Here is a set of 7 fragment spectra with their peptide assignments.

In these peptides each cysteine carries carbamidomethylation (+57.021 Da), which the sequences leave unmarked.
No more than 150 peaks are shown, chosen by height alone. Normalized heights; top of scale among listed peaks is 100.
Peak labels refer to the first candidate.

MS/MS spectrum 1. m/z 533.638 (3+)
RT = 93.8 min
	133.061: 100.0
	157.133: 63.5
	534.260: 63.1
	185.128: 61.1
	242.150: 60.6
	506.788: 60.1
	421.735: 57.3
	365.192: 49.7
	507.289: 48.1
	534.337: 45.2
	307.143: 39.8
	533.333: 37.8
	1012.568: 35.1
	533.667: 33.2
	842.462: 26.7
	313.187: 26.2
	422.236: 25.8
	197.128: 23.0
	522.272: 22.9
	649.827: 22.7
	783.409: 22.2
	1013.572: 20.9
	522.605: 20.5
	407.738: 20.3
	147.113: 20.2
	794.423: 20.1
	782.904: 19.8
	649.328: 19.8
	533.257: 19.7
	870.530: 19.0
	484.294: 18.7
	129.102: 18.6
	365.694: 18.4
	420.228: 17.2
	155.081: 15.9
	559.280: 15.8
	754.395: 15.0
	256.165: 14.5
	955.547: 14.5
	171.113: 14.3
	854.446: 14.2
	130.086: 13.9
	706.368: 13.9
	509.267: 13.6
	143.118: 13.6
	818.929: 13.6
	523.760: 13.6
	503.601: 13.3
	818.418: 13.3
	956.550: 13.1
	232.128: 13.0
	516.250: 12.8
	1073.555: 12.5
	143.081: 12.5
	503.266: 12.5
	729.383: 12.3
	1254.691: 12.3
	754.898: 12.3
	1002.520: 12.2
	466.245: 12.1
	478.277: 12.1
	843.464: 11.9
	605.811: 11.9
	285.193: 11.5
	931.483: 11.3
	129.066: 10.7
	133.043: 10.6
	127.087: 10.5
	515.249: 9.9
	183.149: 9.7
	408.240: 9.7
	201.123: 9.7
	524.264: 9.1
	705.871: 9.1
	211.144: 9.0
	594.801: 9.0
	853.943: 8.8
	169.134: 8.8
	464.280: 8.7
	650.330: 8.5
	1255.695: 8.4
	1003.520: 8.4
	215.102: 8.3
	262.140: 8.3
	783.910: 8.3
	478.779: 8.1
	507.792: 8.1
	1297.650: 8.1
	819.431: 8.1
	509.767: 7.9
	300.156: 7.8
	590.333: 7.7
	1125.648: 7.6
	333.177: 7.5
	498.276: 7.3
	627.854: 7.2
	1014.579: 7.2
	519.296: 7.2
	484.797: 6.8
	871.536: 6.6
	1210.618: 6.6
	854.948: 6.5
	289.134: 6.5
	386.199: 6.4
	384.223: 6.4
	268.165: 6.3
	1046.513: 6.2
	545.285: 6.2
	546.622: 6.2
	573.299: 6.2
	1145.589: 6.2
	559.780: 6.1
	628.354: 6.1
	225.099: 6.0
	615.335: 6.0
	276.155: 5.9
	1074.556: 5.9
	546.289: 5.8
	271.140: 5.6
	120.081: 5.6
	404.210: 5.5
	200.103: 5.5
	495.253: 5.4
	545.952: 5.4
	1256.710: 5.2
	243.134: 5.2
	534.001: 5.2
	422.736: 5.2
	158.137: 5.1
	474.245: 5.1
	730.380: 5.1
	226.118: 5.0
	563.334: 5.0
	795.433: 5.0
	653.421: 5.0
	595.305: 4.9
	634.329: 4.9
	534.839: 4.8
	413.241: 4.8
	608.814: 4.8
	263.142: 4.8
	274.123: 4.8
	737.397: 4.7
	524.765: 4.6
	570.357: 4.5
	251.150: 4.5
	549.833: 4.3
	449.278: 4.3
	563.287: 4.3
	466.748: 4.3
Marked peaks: y1 = 133.06; y2 = 232.13; y8 = 870.53; b2 = 251.15; b5 = 615.34; b6 = 729.38; b6^2 = 365.19; b7 = 842.46; b7^2 = 421.74; b8 = 955.55; b8^2 = 478.28; b9 = 1012.57; b9^2 = 506.79; b10 = 1125.65; b10^2 = 563.33; b11 = 1254.69; b11^2 = 627.85; y2-17 = 215.10; b9-17^2 = 498.28; int. GIE = 300.16; int. IGIE = 413.24; b6^2+i = 365.69; b7^2+i = 422.24; b7^2+2i = 422.74; b8^2+i = 478.78; b9^2+i = 507.29; b9^2+2i = 507.79; b11^2+i = 628.35; b6+i = 730.38; b7+i = 843.46; y8+i = 871.54; b8+i = 956.55; b9+i = 1013.57; b9+2i = 1014.58; b11+i = 1255.70
Best candidate: HLHNLNLIGIEIVN, 99%
Mods: none | Matched intensity: 31%

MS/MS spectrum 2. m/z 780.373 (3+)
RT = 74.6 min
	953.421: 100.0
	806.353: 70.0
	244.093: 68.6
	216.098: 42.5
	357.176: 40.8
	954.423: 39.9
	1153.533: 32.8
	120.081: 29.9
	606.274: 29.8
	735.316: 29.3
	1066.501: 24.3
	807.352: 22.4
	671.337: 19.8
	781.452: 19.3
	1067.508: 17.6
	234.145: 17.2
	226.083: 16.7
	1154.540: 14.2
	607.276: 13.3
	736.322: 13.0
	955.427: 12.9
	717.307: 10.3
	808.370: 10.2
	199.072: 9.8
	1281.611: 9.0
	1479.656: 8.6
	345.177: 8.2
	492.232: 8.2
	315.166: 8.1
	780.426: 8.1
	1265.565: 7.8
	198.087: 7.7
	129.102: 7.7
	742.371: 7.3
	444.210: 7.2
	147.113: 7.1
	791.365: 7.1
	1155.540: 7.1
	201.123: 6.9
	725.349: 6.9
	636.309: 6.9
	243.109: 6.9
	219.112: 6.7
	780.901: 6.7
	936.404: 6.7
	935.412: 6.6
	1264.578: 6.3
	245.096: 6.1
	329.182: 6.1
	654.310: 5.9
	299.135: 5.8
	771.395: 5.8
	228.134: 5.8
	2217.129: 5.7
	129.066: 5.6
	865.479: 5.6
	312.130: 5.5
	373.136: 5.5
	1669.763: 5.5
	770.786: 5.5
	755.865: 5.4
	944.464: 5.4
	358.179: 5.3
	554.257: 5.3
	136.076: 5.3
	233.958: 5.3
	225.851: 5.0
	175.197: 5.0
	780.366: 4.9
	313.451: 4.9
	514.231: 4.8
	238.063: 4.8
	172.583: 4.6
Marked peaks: y1 = 147.11; y2 = 234.15; y4 = 492.23; y5 = 606.27; y6 = 735.32; y7 = 806.35; y8 = 953.42; y9 = 1066.50; y10 = 1153.53; y11 = 1281.61; b2 = 244.09; b3 = 357.18; b4 = 444.21; b6 = 671.34; b7 = 742.37; b9 = 944.46; y1-18 = 129.10; y3-18 = 345.18; y6-18 = 717.31; y8-18 = 935.41; y8-17 = 936.40; y11-17 = 1264.58; y13-17 = 1479.66; b2-18 = 226.08; b5-18 = 554.26; b6-17 = 654.31; b7-17 = 725.35; a2 = 216.10; a3 = 329.18; int. LS = 201.12; int. FA = 219.11; int. QV = 228.13; int. NQ = 243.11; int. SQV = 315.17; int. ENE = 373.14; imm. F = 120.08; b2+i = 245.10; b3+i = 358.18; y5+i = 607.28; y6+i = 736.32; y7+i = 807.35; y8+i = 954.42; y8+2i = 955.43; y9+i = 1067.51; y10+i = 1154.54; y10+2i = 1155.54
Best candidate: NELSQVATTNQSLFAENEESK, 99%
Mods: none | Matched intensity: 82%

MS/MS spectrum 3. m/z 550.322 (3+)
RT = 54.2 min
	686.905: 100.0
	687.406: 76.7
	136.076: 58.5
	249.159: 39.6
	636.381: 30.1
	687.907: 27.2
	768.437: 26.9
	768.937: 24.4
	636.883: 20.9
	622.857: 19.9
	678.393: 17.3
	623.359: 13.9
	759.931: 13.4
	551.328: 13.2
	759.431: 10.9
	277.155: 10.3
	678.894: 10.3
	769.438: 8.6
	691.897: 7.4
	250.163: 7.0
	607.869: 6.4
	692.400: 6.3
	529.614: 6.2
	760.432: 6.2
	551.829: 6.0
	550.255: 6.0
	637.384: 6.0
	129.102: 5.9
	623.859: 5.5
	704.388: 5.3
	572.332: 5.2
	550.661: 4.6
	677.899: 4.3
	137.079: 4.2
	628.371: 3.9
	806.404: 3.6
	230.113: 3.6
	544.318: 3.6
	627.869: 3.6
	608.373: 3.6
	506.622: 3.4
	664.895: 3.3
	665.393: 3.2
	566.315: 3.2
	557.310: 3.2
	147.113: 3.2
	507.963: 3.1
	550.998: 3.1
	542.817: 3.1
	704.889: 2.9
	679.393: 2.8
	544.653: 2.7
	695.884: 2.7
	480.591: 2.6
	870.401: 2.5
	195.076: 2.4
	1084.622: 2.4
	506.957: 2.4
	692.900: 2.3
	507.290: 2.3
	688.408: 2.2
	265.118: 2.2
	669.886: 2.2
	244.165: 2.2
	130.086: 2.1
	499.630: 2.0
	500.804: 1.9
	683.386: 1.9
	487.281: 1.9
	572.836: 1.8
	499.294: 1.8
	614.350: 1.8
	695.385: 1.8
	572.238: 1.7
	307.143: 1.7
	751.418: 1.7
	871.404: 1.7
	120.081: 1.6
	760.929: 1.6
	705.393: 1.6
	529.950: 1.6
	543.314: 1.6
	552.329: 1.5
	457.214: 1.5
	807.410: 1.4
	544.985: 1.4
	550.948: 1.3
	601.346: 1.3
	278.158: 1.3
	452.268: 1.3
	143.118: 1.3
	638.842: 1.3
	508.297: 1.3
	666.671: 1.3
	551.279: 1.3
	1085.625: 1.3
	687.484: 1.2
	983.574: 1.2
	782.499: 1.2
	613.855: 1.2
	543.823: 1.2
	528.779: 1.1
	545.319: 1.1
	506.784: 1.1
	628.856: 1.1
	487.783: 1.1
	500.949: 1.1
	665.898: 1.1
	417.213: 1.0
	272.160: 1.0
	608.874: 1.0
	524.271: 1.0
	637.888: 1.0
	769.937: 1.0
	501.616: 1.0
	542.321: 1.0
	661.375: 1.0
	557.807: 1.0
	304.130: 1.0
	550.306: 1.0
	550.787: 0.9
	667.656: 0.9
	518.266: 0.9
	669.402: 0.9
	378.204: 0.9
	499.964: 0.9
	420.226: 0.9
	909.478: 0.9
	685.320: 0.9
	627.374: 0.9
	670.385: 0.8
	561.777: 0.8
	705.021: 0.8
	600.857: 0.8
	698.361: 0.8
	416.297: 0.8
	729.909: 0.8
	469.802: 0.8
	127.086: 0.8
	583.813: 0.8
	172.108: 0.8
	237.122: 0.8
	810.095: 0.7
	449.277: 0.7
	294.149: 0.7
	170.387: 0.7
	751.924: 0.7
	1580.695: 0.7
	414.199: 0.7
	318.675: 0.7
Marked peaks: y1 = 147.11; y3 = 416.30; y8^2 = 500.80; y10^2 = 607.87; y11^2 = 636.38; y12^2 = 686.91; y13^2 = 768.44; b2 = 277.16; b3 = 378.20; b12^2 = 695.39; y1-18 = 129.10; y1-17 = 130.09; y6-17 = 782.50; y8-17 = 983.57; y9-17 = 1084.62; y9-18^2 = 542.32; y9-17^2 = 542.82; y11-18^2 = 627.37; y11-17^2 = 627.87; y12-18^2 = 677.90; y12-17^2 = 678.39; y13-18^2 = 759.43; b4-18 = 417.21; a2 = 249.16; parent-18^3 = 544.32; int. YT-28 = 237.12; int. YT = 265.12; int. TGI = 272.16; imm. Y = 136.08; imm. Y+i = 137.08; a2+i = 250.16; b2+i = 278.16; parent-18^3+i = 544.65; parent-18^3+2i = 544.99; parent-18^3+3i = 545.32; y10^2+i = 608.37; y10^2+2i = 608.87; y11-17^2+i = 628.37; y11^2+i = 636.88; y11^2+2i = 637.38; y11^2+3i = 637.89; y12-17^2+i = 678.89; y12-17^2+2i = 679.39; y12^2+i = 687.41; y12^2+2i = 687.91; y12^2+3i = 688.41; b12^2+i = 695.88; y13-18^2+i = 759.93; y13-18^2+2i = 760.43; y13-18^2+3i = 760.93; y13^2+i = 768.94; y13^2+2i = 769.44; y13^2+3i = 769.94; y9-17+i = 1085.63
Best candidate: LYTGITSNLNRRIK, 99%
Mods: none | Matched intensity: 72%

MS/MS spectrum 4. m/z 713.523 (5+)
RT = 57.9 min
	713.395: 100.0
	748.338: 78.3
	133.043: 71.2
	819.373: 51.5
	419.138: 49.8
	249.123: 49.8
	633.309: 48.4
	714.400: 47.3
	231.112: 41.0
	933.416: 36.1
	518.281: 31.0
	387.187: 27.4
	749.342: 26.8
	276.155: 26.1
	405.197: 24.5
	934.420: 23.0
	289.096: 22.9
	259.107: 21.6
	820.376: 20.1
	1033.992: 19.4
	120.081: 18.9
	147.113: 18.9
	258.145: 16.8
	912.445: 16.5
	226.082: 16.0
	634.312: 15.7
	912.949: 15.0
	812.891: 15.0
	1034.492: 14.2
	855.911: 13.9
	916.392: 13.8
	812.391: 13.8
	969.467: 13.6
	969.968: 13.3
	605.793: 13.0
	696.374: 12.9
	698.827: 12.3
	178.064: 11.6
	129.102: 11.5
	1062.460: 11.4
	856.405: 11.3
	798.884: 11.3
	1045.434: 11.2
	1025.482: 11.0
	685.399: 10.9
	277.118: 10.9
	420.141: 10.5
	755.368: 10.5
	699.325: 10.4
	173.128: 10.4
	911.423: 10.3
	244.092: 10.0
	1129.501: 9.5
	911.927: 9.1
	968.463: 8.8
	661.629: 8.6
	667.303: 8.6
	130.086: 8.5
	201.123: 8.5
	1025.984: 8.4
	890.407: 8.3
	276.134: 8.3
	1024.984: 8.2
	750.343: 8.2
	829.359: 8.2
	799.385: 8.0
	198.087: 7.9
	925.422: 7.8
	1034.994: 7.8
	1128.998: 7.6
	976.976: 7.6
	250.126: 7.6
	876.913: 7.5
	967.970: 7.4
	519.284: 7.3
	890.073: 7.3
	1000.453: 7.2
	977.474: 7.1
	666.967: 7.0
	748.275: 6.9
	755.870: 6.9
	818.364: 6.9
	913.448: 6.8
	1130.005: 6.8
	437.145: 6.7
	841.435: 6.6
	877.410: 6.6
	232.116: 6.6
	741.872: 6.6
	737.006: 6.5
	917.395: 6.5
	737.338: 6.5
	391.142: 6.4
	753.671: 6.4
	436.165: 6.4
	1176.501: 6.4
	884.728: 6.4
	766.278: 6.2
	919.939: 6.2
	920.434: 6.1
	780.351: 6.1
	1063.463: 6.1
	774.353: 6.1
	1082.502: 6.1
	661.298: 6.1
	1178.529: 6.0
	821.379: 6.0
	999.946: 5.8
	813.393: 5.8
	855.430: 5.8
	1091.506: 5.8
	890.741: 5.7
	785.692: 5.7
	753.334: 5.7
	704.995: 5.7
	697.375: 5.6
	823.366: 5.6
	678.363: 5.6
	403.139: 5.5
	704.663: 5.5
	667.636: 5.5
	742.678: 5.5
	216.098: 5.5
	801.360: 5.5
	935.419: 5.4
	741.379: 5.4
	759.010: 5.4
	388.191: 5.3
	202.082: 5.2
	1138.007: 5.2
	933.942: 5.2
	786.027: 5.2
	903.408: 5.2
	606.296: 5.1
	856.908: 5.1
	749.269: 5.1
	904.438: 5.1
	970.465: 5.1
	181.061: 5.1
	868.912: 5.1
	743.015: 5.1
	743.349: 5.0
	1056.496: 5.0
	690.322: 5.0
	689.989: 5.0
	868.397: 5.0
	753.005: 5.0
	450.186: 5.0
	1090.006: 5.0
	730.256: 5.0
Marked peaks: y1 = 147.11; y2 = 276.16; y3 = 405.20; y4 = 518.28; y5 = 633.31; y6 = 748.34; y7 = 819.37; y8 = 933.42; y9 = 1062.46; y10 = 1176.50; b2 = 277.12; b3 = 437.15; b6 = 766.28; b19^2 = 1138.01; b19^3 = 759.01; y1-18 = 129.10; y1-17 = 130.09; y2-18 = 258.15; y3-18 = 387.19; y7-18 = 801.36; y8-17 = 916.39; y9-17 = 1045.43; b2-18 = 259.11; b3-18 = 419.14; b6-18 = 748.28; b19-18^2 = 1129.00; a2 = 249.12; int. SI-28 = 173.13; int. SI = 201.12; int. NS = 202.08; int. NE-28 = 216.10; int. NE-18 = 226.08; int. NE = 244.09; int. CQ = 289.10; int. CQN = 403.14; int. FCQ = 436.17; imm. F = 120.08; imm. C(cam) = 133.04; a2+i = 250.13; y3-18+i = 388.19; b3-18+i = 420.14; y4+i = 519.28; y5+i = 634.31; y6+i = 749.34; y6+2i = 750.34; y7+i = 820.38; y7+2i = 821.38; y8-17+i = 917.40; y8+i = 934.42; y8+2i = 935.42; y9+i = 1063.46; b19-18^2+i = 1129.50; b19-18^2+2i = 1130.01
Best candidate: EFCQNSITVTHVDKRDDDNLNENADDIEEK, 99%
Mods: only the fixed ones | Matched intensity: 51%

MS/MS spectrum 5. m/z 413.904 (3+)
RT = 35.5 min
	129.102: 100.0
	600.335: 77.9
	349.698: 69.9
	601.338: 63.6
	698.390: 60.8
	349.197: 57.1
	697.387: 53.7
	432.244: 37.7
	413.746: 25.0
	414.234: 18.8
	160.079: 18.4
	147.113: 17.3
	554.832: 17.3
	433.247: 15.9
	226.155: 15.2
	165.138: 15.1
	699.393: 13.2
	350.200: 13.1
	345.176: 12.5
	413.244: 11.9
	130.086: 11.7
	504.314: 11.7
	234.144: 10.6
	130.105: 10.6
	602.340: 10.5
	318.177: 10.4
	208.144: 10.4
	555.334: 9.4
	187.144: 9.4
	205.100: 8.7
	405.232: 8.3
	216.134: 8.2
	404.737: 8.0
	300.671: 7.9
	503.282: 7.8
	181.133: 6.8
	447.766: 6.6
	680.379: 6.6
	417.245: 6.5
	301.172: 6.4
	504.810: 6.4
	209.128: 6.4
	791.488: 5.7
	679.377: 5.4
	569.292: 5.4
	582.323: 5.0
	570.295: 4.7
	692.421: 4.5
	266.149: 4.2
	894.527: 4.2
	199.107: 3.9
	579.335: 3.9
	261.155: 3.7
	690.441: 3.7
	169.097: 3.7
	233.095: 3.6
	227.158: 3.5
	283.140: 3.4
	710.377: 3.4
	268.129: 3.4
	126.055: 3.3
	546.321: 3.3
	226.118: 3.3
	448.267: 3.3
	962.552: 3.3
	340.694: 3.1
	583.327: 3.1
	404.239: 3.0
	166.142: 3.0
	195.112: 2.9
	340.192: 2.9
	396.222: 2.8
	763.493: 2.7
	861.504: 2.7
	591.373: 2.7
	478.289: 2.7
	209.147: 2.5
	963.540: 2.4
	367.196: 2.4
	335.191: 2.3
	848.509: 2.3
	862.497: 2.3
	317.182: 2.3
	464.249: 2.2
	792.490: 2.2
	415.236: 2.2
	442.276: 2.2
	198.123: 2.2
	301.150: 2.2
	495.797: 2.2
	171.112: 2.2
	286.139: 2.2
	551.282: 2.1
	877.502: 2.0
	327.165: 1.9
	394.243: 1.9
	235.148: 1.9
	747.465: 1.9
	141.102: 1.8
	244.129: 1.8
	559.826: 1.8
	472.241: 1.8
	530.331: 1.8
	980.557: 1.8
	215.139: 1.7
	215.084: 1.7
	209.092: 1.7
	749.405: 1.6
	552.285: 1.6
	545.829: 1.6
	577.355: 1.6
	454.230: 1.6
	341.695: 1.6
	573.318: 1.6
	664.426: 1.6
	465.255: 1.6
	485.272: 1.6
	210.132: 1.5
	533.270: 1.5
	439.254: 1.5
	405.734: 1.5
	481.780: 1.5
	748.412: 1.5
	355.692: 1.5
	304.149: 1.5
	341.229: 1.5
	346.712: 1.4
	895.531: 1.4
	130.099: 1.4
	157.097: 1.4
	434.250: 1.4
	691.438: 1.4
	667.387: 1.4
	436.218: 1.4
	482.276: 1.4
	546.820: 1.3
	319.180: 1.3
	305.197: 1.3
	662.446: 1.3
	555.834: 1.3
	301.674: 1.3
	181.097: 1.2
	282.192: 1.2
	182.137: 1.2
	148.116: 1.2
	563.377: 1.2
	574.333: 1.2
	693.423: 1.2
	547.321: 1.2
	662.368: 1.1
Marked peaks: y1 = 147.11; y2 = 261.16; y3 = 318.18; y4 = 417.25; y4^2 = 209.13; y5 = 530.33; y6 = 667.39; y8 = 894.53; y8^2 = 447.77; y9^2 = 504.31; y10^2 = 554.83; b2 = 233.10; b5 = 573.32; b6 = 710.38; b6^2 = 355.69; y1-18 = 129.10; y1-17 = 130.09; y2-17 = 244.13; y3-17 = 301.15; y8-17 = 877.50; y8-17^2 = 439.25; y9-17^2 = 495.80; y10-18^2 = 545.83; y10-17^2 = 546.32; b2-18 = 215.08; a2 = 205.10; y1-18+i = 130.11; y1+i = 148.12; y3+i = 319.18; y8^2+i = 448.27; y10-17^2+i = 546.82; y10-17^2+2i = 547.32; y10^2+i = 555.33; y10^2+2i = 555.83; y8+i = 895.53
Best candidate: MTIARHLVGNK, 99%
Mods: none | Matched intensity: 23%

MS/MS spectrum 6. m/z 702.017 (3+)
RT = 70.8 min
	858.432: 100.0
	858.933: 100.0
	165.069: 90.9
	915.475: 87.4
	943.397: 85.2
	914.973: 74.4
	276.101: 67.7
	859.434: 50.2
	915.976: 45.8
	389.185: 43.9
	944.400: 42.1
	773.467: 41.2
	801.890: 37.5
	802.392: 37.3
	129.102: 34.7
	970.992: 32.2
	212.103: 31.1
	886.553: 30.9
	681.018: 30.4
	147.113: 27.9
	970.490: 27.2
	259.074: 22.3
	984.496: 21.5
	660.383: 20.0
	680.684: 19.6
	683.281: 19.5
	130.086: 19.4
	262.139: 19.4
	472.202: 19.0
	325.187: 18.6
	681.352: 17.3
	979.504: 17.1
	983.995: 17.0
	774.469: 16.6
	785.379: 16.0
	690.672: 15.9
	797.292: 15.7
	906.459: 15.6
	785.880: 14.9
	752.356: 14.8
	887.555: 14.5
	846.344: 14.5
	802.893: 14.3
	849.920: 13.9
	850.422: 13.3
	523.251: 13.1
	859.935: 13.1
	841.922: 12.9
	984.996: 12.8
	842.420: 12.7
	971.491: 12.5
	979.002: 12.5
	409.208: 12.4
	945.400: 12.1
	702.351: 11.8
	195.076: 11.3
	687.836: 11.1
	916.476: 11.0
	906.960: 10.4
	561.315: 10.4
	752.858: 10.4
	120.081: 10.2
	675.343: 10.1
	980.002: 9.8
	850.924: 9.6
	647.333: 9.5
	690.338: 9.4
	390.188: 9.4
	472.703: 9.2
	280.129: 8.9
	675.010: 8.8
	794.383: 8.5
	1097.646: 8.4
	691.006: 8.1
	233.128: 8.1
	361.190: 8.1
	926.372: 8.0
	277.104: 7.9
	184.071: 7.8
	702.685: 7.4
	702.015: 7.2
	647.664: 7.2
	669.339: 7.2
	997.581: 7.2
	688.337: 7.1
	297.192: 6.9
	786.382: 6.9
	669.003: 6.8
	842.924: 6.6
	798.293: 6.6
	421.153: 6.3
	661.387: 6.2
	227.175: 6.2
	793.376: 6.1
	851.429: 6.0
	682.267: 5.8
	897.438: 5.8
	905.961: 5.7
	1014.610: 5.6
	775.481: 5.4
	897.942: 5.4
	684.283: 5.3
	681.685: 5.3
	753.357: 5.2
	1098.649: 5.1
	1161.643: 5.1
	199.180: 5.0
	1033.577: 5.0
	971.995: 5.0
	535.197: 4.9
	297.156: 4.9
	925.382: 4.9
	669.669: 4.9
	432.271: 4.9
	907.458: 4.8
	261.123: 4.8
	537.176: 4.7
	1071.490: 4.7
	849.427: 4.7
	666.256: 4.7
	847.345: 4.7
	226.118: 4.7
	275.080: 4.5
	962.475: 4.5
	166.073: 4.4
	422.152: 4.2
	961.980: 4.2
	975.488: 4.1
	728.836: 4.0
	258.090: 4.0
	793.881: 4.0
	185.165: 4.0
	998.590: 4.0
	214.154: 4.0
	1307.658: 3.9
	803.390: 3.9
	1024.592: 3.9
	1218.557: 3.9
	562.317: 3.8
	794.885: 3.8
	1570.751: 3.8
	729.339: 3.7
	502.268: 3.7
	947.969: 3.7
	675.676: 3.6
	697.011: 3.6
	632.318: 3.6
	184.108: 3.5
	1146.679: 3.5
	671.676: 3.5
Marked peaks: y1 = 147.11; y2 = 262.14; y3 = 409.21; y4 = 523.25; y5 = 683.28; y6 = 846.34; y7 = 943.40; y7^2 = 472.20; y8 = 1071.49; y9 = 1218.56; y10^2 = 687.84; y11^2 = 752.36; y12^2 = 801.89; y13^2 = 858.43; y14^2 = 914.97; y15^2 = 979.00; b2 = 276.10; b3 = 389.19; b4 = 502.27; b9 = 1161.64; y1-18 = 129.10; y1-17 = 130.09; y5-17 = 666.26; y7-18 = 925.38; y7-17 = 926.37; y12-17^2 = 793.38; y13-18^2 = 849.43; y13-17^2 = 849.92; y14-18^2 = 905.96; y14-17^2 = 906.46; y15-17^2 = 970.49; b2-64 = 212.10; b2-18 = 258.09; b2-17 = 259.07; b3-64 = 325.19; b9-64 = 1097.65; a3 = 361.19; parent-64^3 = 680.68; parent^3 = 702.02; int. IL-28 = 199.18; int. IL = 227.18; int. PY-28 = 233.13; int. PY = 261.12; int. CN = 275.08; int. PYC = 421.15; int. CNF = 422.15; int. RFK = 432.27; int. PYCN = 535.20; int. CNFD = 537.18; int. ERFK = 561.32; int. PYCNF = 682.27; int. PYCNFD = 797.29; imm. F = 120.08; b2+i = 277.10; b3+i = 390.19; y7^2+i = 472.70; int. ERFK+i = 562.32; parent-64^3+i = 681.02; parent-64^3+2i = 681.35; parent-64^3+3i = 681.69; y5+i = 684.28; y10^2+i = 688.34; parent^3+i = 702.35; parent^3+2i = 702.69; y11^2+i = 752.86; y11^2+2i = 753.36; y12-17^2+i = 793.88; int. PYCNFD+i = 798.29; y12^2+i = 802.39; y12^2+2i = 802.89; y12^2+3i = 803.39; y6+i = 847.35; y13-17^2+i = 850.42; y13-17^2+2i = 850.92; y13-17^2+3i = 851.43; y13^2+i = 858.93; y13^2+2i = 859.43; y13^2+3i = 859.94; y14-17^2+i = 906.96; y14-17^2+2i = 907.46; y14^2+i = 915.48; y14^2+2i = 915.98; y14^2+3i = 916.48; y7+i = 944.40; y7+2i = 945.40; y15-17^2+i = 970.99; y15-17^2+2i = 971.49; y15-17^2+3i = 972.00; y15^2+i = 979.50; y15^2+2i = 980.00; b9-64+i = 1098.65
Best candidate: M(+15.99)QILVERFKPYCNFDK, 99%
Mods: oxidation on M1 | Matched intensity: 73%

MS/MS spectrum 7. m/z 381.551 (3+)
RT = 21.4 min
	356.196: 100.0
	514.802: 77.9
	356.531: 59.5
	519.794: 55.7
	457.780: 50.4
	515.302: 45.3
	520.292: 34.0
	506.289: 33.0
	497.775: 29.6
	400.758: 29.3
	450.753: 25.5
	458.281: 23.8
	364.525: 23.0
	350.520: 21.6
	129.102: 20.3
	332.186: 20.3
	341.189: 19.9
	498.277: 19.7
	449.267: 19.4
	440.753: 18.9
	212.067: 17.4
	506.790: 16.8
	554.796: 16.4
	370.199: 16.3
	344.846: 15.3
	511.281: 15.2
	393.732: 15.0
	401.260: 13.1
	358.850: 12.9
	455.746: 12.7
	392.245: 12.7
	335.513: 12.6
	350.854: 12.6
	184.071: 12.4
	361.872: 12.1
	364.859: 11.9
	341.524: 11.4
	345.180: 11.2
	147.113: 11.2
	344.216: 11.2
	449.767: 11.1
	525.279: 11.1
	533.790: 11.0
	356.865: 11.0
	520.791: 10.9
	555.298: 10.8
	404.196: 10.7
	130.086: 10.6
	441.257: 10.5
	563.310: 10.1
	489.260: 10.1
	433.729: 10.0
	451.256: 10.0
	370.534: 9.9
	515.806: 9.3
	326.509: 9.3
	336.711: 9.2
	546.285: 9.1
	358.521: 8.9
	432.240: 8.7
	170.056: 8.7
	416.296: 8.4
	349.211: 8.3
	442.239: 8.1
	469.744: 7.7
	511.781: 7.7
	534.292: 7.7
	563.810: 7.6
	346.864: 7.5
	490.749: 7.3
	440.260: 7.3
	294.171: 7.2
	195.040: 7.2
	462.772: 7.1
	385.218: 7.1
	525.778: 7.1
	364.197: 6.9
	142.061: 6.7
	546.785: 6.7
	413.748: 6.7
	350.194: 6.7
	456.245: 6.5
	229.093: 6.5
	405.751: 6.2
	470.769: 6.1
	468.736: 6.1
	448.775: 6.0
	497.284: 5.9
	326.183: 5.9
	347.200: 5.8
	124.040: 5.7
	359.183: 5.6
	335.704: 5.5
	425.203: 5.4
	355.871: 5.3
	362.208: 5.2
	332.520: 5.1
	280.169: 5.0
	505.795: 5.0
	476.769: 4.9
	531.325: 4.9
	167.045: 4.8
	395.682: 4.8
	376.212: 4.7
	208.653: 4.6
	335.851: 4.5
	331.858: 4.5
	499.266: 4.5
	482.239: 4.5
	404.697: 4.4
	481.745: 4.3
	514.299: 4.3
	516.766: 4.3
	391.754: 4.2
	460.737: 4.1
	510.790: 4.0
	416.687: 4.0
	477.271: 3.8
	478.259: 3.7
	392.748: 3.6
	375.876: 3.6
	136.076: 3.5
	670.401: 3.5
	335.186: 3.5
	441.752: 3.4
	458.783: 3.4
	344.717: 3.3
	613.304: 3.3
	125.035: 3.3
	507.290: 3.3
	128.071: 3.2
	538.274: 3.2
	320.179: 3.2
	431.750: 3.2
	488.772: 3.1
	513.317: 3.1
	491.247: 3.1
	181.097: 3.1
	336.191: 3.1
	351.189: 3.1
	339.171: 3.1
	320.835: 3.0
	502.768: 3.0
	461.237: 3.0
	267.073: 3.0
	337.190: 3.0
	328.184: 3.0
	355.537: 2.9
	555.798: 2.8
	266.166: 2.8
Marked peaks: y1 = 147.11; y3 = 416.30; y3^2 = 208.65; y4 = 531.33; y4^2 = 266.17; y5^2 = 344.22; y6^2 = 400.76; y7^2 = 457.78; y8^2 = 514.80; b2 = 229.09; y1-18 = 129.10; y1-17 = 130.09; y4-18 = 513.32; y4-17 = 514.30; y5-17 = 670.40; y5-17^2 = 335.70; y6-18^2 = 391.75; y6-17^2 = 392.25; y7-18^2 = 448.78; y7-17^2 = 449.27; y8-18^2 = 505.80; y8-17^2 = 506.29; b2-17 = 212.07; parent-17^3 = 375.88; int. LRD = 385.22; int. NNLR = 498.28; int. NLRD = 499.27; y5^2+i = 344.72; parent-17^3+i = 376.21; y6-17^2+i = 392.75; y6^2+i = 401.26; y7-17^2+i = 449.77; y7^2+i = 458.28; y7^2+2i = 458.78; y8-17^2+i = 506.79; y8-17^2+2i = 507.29; y8^2+i = 515.30; y8^2+2i = 515.81
Best candidate: NNNLRDRIK, 99%
Mods: none | Matched intensity: 32%

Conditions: Enzyme used for proteolysis: trypsin. Mass spectrometer Orbitrap Exploris 480, fragmentation HCD.